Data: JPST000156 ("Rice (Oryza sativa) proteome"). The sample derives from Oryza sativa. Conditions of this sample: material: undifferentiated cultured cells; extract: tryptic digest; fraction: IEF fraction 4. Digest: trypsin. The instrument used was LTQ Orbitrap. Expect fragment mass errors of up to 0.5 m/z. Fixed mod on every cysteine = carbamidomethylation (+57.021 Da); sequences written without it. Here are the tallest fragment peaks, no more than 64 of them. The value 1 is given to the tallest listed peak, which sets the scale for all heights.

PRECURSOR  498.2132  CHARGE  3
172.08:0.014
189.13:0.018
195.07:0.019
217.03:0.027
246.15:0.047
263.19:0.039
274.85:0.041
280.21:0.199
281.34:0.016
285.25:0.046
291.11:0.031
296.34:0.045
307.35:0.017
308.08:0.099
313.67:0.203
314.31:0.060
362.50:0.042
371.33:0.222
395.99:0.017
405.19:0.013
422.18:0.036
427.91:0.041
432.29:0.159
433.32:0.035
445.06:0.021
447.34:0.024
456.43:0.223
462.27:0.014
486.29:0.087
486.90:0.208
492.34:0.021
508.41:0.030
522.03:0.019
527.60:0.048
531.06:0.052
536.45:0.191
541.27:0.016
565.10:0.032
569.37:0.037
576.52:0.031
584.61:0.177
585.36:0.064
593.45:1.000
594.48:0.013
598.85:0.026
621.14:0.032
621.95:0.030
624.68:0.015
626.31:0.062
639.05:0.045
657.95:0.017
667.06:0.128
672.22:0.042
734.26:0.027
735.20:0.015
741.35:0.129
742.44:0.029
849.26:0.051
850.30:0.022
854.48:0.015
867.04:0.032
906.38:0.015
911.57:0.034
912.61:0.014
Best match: CFNCGIDGHWAR (confidence 99%)
Modified residues: only the fixed ones
Chemical formula: C63H89N21O18S2
Theoretical neutral mass: 1491.6136 Da
Share of listed intensity explained: 66%
Bond coverage: 10 of 11
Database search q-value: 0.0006
Neutral mass: 1491.618 Da
Order taken from the database: A11-R12
Peak assignments:
172.08:0.014 n/a
189.13:0.018 n/a
195.07:0.019 n/a
217.03:0.027 n/a
246.15:0.047 y2
263.19:0.039 n/a
274.85:0.041 n/a
280.21:0.199 a2
281.34:0.016 n/a
285.25:0.046 n/a
291.11:0.031 n/a
296.34:0.045 n/a
307.35:0.017 n/a
308.08:0.099 b2
313.67:0.203 y5 2+
314.31:0.060 n/a
362.50:0.042 n/a
371.33:0.222 y6 2+
395.99:0.017 n/a
405.19:0.013 n/a
422.18:0.036 b3
427.91:0.041 y7 2+
432.29:0.159 y3
433.32:0.035 y3 isotope
445.06:0.021 n/a
447.34:0.024 n/a
456.43:0.223 y8 2+
462.27:0.014 n/a
486.29:0.087 n/a
486.90:0.208 n/a
492.34:0.021 n/a
508.41:0.030 n/a
522.03:0.019 n/a
527.60:0.048 n/a
531.06:0.052 n/a
536.45:0.191 y9 2+
541.27:0.016 n/a
565.10:0.032 n/a
569.37:0.037 y4
576.52:0.031 n/a
584.61:0.177 n/a
585.36:0.064 n/a
593.45:1.000 y10 2+
594.48:0.013 n/a
598.85:0.026 n/a
621.14:0.032 b5-H2O
621.95:0.030 n/a
624.68:0.015 n/a
626.31:0.062 y5
639.05:0.045 n/a
657.95:0.017 n/a
667.06:0.128 y11 2+
672.22:0.042 n/a
734.26:0.027 b6-H2O
735.20:0.015 b6-H2O isotope
741.35:0.129 y6
742.44:0.029 y6 isotope
849.26:0.051 b7-H2O
850.30:0.022 n/a
854.48:0.015 n/a
867.04:0.032 n/a
906.38:0.015 n/a
911.57:0.034 y8
912.61:0.014 y8 isotope